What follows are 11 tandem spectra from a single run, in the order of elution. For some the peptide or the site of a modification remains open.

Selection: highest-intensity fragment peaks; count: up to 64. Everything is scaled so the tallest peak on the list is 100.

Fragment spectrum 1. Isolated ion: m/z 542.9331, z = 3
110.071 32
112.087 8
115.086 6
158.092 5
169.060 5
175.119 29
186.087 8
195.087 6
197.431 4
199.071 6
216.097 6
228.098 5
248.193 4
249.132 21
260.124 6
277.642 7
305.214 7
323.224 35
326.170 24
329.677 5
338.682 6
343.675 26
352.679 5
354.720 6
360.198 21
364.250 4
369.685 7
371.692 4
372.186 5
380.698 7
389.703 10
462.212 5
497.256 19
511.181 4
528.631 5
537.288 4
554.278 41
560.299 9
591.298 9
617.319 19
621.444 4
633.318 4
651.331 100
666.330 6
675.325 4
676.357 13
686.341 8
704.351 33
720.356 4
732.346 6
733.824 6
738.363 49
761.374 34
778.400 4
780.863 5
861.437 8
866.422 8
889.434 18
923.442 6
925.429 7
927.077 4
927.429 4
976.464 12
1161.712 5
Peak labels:
- 175.119: y1+
- 360.198: y3+
- 497.256: y4+
- 249.132: y4++
- 554.278: y5+
- 277.642: y5++
- 651.331: y6+
- 326.170: y6++
- 738.363: y7+
- 369.685: y7++
- 866.422: y8+
- 923.442: y9+
- 560.299: b3+
- 617.319: b4+
- 704.351: b5+
- 761.374: b6+
- 889.434: b7+
- 976.464: b8+
- 158.092: y1-NH3+
- 720.356: y7-H2O+
- 686.341: b5-H2O+
- 676.357: a5+
- 861.437: a7+
- 186.087: int. GQ
- 195.087: int. GH
- 216.097: int. QS
- 110.071: imm H
- 112.087: imm R-NH3
- 305.214: cleaved tag
Candidates:
1. (+304.21)-Q(-17.03)GSGSGQSPGHGQR	70%

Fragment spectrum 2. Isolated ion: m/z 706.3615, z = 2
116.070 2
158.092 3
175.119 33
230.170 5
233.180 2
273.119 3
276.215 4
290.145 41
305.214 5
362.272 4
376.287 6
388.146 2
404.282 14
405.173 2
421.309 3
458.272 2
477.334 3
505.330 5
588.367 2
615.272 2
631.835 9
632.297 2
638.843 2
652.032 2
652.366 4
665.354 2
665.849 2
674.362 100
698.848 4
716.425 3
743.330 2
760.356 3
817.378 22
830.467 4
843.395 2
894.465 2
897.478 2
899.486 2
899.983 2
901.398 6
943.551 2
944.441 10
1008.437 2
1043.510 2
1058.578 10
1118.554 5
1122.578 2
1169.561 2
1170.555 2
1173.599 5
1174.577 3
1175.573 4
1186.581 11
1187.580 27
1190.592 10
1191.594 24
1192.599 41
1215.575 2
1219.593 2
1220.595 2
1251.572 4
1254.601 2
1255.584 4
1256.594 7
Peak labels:
- 175.119: y1+
- 290.145: y2+
- 405.173: y3+
- 632.297: y5+
- 760.356: y6+
- 1008.437: y8+
- 404.282: b1+
- 505.330: b2+
- 652.366: b3+
- 894.465: b5+
- 1122.578: b7+
- 158.092: y1-NH3+
- 273.119: y2-NH3+
- 388.146: y3-NH3+
- 615.272: y5-NH3+
- 743.330: y6-NH3+
- 843.395: y7-CH4SO+
- 944.441: y8-CH4SO+
- 588.367: b3-CH4SO+
- 716.425: b4-CH4SO+
- 830.467: b5-CH4SO+
- 943.551: b6-CH4SO+
- 1058.578: b7-CH4SO+
- 1173.599: b8-CH4SO+
- 1219.593: b8-H2O+
- 376.287: a1+
- 477.334: a2+
- 674.362: precursor-CH4SO++
- 305.214: cleaved tag
- 1220.595: b8-H2O+ iso1
Candidates:
1. (+304.21)-VTM(+15.99)QNLN(+0.98)DR	99%
Mods: a TMTpro tag on the N-terminus, oxidation on M3 and deamidation on N7
Molecular formula: C51[13C]7H99N15[15N]2O21S
Calculated mass: 1410.7098 Da

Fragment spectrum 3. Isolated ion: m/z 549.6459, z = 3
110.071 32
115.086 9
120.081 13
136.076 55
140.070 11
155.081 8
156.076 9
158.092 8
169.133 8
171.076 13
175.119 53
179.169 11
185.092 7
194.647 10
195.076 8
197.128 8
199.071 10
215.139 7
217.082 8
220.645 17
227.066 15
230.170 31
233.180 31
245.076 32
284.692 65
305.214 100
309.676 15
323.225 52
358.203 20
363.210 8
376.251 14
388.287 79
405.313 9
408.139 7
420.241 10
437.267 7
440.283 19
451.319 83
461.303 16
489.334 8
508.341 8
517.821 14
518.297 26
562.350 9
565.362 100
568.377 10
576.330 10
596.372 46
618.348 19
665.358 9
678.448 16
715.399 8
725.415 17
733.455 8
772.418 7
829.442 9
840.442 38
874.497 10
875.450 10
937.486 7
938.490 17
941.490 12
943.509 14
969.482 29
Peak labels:
- 451.319: y1+
- 565.362: y2+
- 678.448: y3+
- 596.372: b2+
- 725.415: b3+
- 363.210: b3++
- 840.442: b4+
- 969.482: b5+
- 405.313: a1+
- 568.377: a2+
- 941.490: a5+
- 408.139: int. YED
- 136.076: imm Y
- 305.214: cleaved tag
Candidates:
1. K(+304.21)YEDEINK(+304.21)	85%
Mods: a TMTpro tag on K1 and a TMTpro tag on K8
Molecular formula: C61[13C]14H121N13[15N]4O23
Calculated mass: 1645.9172 Da

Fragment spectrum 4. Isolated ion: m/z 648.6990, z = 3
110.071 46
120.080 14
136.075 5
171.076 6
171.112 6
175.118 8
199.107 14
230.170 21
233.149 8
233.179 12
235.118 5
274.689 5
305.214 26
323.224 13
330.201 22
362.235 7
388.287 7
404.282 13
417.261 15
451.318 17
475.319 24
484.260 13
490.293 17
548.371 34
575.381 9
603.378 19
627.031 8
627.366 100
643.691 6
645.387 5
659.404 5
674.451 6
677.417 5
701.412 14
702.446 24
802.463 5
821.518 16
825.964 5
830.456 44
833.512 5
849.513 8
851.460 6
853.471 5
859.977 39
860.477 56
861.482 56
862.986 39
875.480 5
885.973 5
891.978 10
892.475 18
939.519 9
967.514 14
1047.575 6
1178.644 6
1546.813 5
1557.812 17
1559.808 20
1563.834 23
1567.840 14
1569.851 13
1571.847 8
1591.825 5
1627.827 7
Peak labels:
- 451.318: y1+
- 548.371: y2+
- 274.689: y2++
- 677.417: y3+
- 833.512: y4+
- 417.261: y4++
- 362.235: b1+
- 490.293: b2+
- 603.378: b3+
- 702.446: b4+
- 849.513: b5+
- 659.404: y3-H2O+
- 330.201: y3-H2O++
- 1178.644: y7-CH4SO+
- 1047.575: b7-CH4SO+
- 575.381: a3+
- 674.451: a4+
- 821.518: a5+
- 627.366: precursor-CH4SO+++
- 120.080: imm F
- 305.214: cleaved tag
Candidates:
1. (+304.21)-GQIVFM(+15.99)N(+0.98)REPK(+304.21)	90%
Mods: a TMTpro tag on the N-terminus, oxidation on M6, deamidation on N7 and a TMTpro tag on K11
Molecular formula: C74[13C]14H144N18[15N]4O24S
Calculated mass: 1943.0796 Da

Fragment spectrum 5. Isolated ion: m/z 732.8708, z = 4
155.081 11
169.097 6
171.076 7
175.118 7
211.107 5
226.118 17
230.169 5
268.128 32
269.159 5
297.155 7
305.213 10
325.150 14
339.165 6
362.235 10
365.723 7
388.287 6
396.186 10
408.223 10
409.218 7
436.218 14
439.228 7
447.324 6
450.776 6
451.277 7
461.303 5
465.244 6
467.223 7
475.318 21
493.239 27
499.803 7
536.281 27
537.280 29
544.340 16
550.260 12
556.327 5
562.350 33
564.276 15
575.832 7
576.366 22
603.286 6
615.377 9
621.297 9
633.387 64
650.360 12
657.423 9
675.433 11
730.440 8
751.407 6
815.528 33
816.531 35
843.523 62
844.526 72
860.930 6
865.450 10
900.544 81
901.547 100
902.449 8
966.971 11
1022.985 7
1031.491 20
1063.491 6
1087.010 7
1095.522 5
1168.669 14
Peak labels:
- 175.118: y1+
- 409.218: y3+
- 537.280: y4+
- 650.360: y5+
- 751.407: y6+
- 865.450: y7+
- 860.930: y14++
- 1063.491: y17++
- 562.350: b2+
- 675.433: b3+
- 1031.491: y17-CH4SO++
- 544.340: b2-H2O+
- 657.423: b3-H2O+
- 305.213: cleaved tag
Candidates:
1. EK(+304.21)LQEEM(+15.99)LQREEAENTLQSFR	90%
Mods: a TMTpro tag on K2 and oxidation on M7
Molecular formula: C117[13C]7H203N33[15N]2O44S
Calculated mass: 2927.4619 Da

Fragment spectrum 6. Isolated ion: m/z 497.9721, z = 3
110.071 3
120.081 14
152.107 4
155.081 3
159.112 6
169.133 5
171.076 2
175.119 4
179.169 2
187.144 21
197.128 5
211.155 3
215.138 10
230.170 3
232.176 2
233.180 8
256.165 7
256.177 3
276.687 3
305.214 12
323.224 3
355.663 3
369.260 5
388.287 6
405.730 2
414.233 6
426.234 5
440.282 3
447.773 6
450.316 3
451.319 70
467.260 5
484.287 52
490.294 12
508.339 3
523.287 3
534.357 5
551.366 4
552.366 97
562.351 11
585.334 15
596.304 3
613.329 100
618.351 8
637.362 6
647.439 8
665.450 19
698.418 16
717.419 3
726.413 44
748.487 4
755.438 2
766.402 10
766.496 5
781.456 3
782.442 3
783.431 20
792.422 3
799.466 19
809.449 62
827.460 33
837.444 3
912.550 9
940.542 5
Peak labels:
- 451.319: y1+
- 552.366: y2+
- 276.687: y2++
- 665.450: y3+
- 766.496: y4+
- 256.177: b2+
- 369.260: b3+
- 484.287: b4+
- 613.329: b5+
- 726.413: b6+
- 827.460: b7+
- 414.233: b7++
- 940.542: b8+
- 534.357: y2-H2O+
- 647.439: y3-H2O+
- 748.487: y4-H2O+
- 120.081: b2-NH3++
- 467.260: b4-NH3+
- 596.304: b5-NH3+
- 809.449: b7-H2O+
- 585.334: a5+
- 698.418: a6+
- 799.466: a7+
- 912.550: a8+
- 187.144: int. LT-CO
- 197.128: int. LT-H2O
- 215.138: int. LT
- 305.214: cleaved tag
Candidates:
1. RVLDELTLTK(+304.21)	99%
Mods: a TMTpro tag on K10
Molecular formula: C60[13C]7H119N15[15N]2O20
Calculated mass: 1490.8993 Da

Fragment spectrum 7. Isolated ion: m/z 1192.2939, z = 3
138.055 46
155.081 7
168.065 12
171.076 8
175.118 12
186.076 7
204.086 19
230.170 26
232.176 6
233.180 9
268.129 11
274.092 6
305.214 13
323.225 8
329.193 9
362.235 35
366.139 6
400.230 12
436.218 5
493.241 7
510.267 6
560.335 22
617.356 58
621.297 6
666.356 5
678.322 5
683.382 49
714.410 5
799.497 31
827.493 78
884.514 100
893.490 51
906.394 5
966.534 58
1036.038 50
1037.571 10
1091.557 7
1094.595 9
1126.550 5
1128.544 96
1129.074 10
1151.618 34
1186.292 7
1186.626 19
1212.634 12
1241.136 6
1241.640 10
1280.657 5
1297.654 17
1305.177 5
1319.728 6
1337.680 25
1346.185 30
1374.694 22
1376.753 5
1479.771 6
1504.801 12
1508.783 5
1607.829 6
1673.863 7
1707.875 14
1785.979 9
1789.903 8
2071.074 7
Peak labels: none made
Candidates: no reliable match

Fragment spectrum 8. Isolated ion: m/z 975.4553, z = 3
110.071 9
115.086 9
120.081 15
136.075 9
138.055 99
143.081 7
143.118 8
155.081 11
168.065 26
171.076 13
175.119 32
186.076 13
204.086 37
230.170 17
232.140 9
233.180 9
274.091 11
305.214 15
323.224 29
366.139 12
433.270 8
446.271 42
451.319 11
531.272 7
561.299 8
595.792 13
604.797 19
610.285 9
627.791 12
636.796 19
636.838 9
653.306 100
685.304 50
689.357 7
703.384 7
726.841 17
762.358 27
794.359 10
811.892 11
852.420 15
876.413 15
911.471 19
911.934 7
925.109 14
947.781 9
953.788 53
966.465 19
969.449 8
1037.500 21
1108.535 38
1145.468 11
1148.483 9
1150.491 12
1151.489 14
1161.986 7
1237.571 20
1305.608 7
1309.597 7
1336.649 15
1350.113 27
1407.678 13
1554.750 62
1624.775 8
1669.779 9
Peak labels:
- 175.119: y1+
- 232.140: y2+
- 446.271: y4+
- 561.299: y5+
- 689.357: y6+
- 852.420: y7+
- 966.465: y8+
- 1037.500: y9+
- 1108.535: y10+
- 1237.571: y11+
- 1336.649: y12+
- 1407.678: y13+
- 1554.750: y14+
- 1669.779: y15+
- 433.270: b1+
- 627.791: b7++
- 685.304: b8++
- 794.359: b10++
- 610.285: y11-H2O++
- 703.384: b3-NH3+
- 1305.608: b8-CH4SO+
- 953.788: precursor-CH4SO+++
- 969.449: precursor-NH3+++
- 120.081: imm F
- 136.075: imm Y
- 305.214: cleaved tag
Candidates:
1. (+304.21)-QMREM(+15.99)EEN(+0.98)FAVEAANYQDTIGR with an M+1 precursor	90%
Mods: a TMTpro tag on the N-terminus, oxidation on M5 and deamidation on N8
Molecular formula: C116[13C]7H192N32[15N]2O44S2
Calculated mass: 2922.3449 Da

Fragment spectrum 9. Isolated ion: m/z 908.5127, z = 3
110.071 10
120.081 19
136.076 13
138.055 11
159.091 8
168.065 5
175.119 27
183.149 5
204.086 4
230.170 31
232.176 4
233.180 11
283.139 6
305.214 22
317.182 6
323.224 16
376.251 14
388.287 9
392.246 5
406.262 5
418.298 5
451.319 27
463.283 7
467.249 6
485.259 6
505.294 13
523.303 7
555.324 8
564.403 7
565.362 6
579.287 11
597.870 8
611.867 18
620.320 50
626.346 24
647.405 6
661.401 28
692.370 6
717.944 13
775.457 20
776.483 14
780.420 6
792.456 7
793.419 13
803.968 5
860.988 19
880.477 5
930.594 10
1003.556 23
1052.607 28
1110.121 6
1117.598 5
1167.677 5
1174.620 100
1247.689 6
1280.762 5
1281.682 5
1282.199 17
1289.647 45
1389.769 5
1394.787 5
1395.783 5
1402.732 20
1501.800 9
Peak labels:
- 175.119: y1+
- 579.287: y4+
- 692.370: y5+
- 793.419: y6+
- 1003.556: y8+
- 1117.598: y9+
- 1174.620: y10+
- 1289.647: y11+
- 1402.732: y12+
- 1501.800: y13+
- 1052.607: y16++
- 1110.121: y17++
- 376.251: b1+
- 505.294: b2+
- 620.320: b3+
- 555.324: b5++
- 611.867: b6++
- 661.401: b7++
- 717.944: b8++
- 775.457: b9++
- 803.968: b10++
- 860.988: b11++
- 120.081: imm F
- 305.214: cleaved tag
Candidates:
1. (+304.21)-AEN(+0.98)GK(+304.21)LVIN(+0.98)GNPITIFQER	99%
Mods: a TMTpro tag on the N-terminus, deamidation on N3, a TMTpro tag on K5 and deamidation on N9
Molecular formula: C109[13C]14H201N27[15N]4O37
Calculated mass: 2722.5151 Da

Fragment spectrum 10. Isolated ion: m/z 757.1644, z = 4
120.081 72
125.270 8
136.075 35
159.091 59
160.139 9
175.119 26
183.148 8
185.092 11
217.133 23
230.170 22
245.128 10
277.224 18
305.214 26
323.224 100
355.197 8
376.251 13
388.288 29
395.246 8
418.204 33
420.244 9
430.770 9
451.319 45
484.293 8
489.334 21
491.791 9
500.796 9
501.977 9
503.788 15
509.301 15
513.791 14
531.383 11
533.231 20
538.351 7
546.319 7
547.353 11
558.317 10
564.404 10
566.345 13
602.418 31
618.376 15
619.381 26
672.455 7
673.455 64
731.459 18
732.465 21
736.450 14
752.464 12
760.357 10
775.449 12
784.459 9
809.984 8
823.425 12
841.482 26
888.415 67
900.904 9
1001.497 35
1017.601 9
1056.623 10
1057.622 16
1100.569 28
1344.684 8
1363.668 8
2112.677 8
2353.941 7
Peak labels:
- 175.119: y1+
- 418.204: y4+
- 533.231: y5+
- 760.357: y7+
- 888.415: y9+
- 1001.497: y10+
- 1100.569: y11+
- 1344.684: y13+
- 376.251: b1+
- 489.334: b2+
- 602.418: b3+
- 673.455: b4+
- 784.459: b8++
- 841.482: b9++
- 775.449: b8-H2O++
- 217.133: int. PF-CO
- 245.128: int. PF
- 484.293: int. IIAW
- 547.353: int. K(+304.21)N
- 823.425: int. M(+15.99)EK(+304.21)N
- 120.081: imm F
- 159.091: imm W
- 305.214: cleaved tag
Candidates:
1. (+304.21)-AIIAWM(+15.99)EK(+304.21)NPFVLGANLN(+0.98)GGER	90%
2. (+304.21)-AIIAW(+15.99)MEK(+304.21)NPFVLGANLN(+0.98)GGER	10%
Mods: a TMTpro tag on the N-terminus, oxidation on M6, a TMTpro tag on K8 and deamidation on N18
Molecular formula: C124[13C]14H219N31[15N]4O38S
Calculated mass: 3024.6352 Da

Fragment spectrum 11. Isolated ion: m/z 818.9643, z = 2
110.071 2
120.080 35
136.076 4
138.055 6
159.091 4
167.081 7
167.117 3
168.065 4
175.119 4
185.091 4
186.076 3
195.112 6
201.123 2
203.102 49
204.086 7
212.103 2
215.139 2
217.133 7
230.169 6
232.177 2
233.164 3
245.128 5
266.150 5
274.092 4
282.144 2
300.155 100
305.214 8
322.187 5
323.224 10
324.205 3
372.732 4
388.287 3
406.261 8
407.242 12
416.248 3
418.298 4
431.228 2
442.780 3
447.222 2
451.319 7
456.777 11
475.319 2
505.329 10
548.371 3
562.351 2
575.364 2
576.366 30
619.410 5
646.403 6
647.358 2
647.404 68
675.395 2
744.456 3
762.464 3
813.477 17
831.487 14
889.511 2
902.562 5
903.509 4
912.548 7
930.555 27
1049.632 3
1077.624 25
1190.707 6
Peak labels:
- 203.102: y2+
- 300.155: y3+
- 447.222: y4+
- 406.261: b1+
- 505.329: b2+
- 576.366: b3+
- 647.404: b4+
- 744.456: b5+
- 831.487: b6+
- 930.555: b7+
- 1077.624: b8+
- 1190.707: b9+
- 185.091: y2-H2O+
- 282.144: y3-H2O+
- 813.477: b6-H2O+
- 912.548: b7-H2O+
- 548.371: a3+
- 619.410: a4+
- 902.562: a7+
- 1049.632: a8+
- 167.117: int. PP-CO
- 195.112: int. PP
- 217.133: int. FP-CO
- 245.128: int. FP
- 431.228: int. PSVF
- 120.080: imm F
- 305.214: cleaved tag
Candidates:
1. (+304.21)-TVAAPSVFIFPPS	99%
Mods: a TMTpro tag on the N-terminus
Molecular formula: C73[13C]7H122N14[15N]2O20
Calculated mass: 1635.9197 Da

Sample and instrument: The biological source of the sample is Homo sapiens. The digestion used trypsin. The instrument in this experiment was Orbitrap Exploris 480; ions were fragmented by HCD.